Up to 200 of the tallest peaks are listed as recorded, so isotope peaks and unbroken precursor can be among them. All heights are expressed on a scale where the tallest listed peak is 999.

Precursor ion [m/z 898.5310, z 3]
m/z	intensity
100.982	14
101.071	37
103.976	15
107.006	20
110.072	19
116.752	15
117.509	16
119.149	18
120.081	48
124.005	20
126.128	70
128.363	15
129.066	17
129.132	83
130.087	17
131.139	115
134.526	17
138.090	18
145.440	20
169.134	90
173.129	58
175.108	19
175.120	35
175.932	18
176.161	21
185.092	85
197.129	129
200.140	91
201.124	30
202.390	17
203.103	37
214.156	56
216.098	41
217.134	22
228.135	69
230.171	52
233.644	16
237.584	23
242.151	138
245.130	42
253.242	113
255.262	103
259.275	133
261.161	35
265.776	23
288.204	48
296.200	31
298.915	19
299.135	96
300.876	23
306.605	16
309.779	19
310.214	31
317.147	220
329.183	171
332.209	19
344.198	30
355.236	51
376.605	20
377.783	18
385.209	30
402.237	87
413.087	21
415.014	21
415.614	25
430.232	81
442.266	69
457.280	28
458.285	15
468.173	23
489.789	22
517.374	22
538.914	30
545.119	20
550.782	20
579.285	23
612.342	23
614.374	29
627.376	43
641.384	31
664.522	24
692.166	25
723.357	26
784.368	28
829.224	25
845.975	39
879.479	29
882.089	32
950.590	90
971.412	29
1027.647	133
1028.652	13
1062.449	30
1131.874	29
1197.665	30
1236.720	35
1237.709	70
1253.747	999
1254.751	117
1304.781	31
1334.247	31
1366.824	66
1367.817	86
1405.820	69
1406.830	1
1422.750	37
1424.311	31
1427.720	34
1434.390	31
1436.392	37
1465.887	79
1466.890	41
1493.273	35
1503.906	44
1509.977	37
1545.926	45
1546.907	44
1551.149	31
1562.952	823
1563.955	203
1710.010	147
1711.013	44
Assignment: TTNIISIQLFPVIPEGK(tmt)PVELR (prob. 99%)
Mods: a TMT 6/10/11-plex tag on K17
Molecular formula: C122[13C]4H210N29[15N]O34
Precursor error: -0.7 ppm
Intensity explained: 71%
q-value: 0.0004
Neutral mass: 2692.571 Da
Peaks accounted for:
1253.747: y9
1562.952: y12
317.147: b3
1563.955: y12 isotope
329.183: internal-TNI
1710.010: y13
242.151: internal-IQ
1027.647: y7
197.129: internal-PV
1254.751: y9 isotope
131.139: reporter ion
299.135: b3-H2O
200.140: internal-NI-CO
169.134: internal-PV-CO
402.237: a4
1367.817: y10 isotope
185.092: b2-H2O
129.132: reporter ion
430.232: b4
1465.887: y11
126.128: reporter ion
228.135: internal-NI
442.266: internal-TNII
1366.824: y10
173.129: internal-IS-CO
214.156: internal-IQ-CO
230.171: intact tag
355.236: internal-IQL
288.204: y2
120.081: imm F
1545.926: y12-NH3
1711.013: y13 isotope
627.376: y9++
245.130: internal-FP
216.098: internal-TN
1466.890: y11 isotope
101.071: imm Q
203.103: b2
175.120: y1
1236.720: y9-NH3
261.161: internal-LF
641.384: internal-PEGK(tmt)
310.214: internal-PVI
344.198: internal-FPV
201.124: internal-IS
457.280: internal-LFPV
612.342: b6-H2O
217.134: internal-FP-CO
175.108: a2
458.285: internal-LFPV isotope
1028.652: y7 isotope

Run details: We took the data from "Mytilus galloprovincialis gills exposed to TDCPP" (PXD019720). organism=Mytilus galloprovincialis. Cleavage enzyme: trypsin. MS instrument: LTQ Orbitrap Elite.